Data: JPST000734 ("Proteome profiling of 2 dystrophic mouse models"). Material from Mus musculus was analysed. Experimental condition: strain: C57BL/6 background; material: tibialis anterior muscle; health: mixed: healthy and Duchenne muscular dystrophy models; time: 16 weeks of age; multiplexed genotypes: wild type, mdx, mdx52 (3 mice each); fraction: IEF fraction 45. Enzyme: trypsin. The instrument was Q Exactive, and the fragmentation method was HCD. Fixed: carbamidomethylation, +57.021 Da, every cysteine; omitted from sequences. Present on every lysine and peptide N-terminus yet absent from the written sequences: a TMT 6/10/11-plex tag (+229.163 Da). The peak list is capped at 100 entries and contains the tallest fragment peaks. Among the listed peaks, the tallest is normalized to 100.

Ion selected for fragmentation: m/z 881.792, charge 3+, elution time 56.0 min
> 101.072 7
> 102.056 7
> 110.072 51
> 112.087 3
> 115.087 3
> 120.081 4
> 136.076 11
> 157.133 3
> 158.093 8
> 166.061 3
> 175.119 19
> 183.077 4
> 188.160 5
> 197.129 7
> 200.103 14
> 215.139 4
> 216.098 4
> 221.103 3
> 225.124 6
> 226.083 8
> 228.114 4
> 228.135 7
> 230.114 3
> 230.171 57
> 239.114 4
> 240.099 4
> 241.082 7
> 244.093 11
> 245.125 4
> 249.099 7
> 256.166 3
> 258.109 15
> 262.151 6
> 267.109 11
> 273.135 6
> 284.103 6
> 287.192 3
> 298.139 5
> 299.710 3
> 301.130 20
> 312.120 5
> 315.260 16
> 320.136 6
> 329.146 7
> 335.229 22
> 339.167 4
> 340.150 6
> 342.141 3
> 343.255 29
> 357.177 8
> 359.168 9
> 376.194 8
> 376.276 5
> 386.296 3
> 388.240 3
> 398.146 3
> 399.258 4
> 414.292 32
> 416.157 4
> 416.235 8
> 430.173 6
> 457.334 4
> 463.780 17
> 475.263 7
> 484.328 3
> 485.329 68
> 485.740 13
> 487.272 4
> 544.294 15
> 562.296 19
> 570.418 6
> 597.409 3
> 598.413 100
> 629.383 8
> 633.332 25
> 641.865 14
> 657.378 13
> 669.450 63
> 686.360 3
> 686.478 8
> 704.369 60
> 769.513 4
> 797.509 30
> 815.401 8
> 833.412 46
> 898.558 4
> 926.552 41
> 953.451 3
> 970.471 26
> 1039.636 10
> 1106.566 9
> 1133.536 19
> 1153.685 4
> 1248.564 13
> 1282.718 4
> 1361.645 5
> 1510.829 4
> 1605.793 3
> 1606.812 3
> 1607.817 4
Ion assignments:
175.119,y1
262.151,y2
376.194,y3
475.263,y4
562.296,y5
633.332,y6
704.369,y7
833.412,y8
970.471,y9
485.740,y9(2+)
1133.536,y10
1248.564,y11
1361.645,y12
343.255,b1
414.292,b2
485.329,b3
598.413,b4
669.450,b5
797.509,b6
926.552,b7
1039.636,b8
1153.685,b9
1282.718,b10
1510.829,b12
158.093,y1-NH3
245.125,y2-NH3
359.168,y3-NH3
273.135,y5-NH3(2+)
686.360,y7-H2O
815.401,y8-H2O
953.451,y9-NH3
315.260,a1
386.296,a2
457.334,a3
570.418,a4
769.513,a6
898.558,a7
200.103,internal AQ
216.098,internal NE-CO
226.083,internal NE-H2O
228.135,internal LN
230.114,internal AAS
239.114,internal HE-CO
240.099,internal QE-H2O
244.093,internal NE
249.099,internal HE-H2O
256.166,internal AAL
258.109,internal QE
267.109,internal HE
301.130,internal YH
329.146,internal AQE
339.167,internal ELN-H2O
357.177,internal ELN
416.157,internal DYH
430.173,internal YHE
101.072,Q immonium
102.056,E immonium
110.072,H immonium
112.087,R-NH3 immonium
136.076,Y immonium
230.171,cleaved tag
Possible identities:
1. IAALAQELNELDYHEAASVNSR (confidence 99%)
Mods: only the fixed ones; Monoisotopic mass: 2642.3503 Da; Bond coverage: 21 of 21; Taxon: Mus musculus; Specificity: one end was not made by the enzyme; Order not fixed by the main ion series: none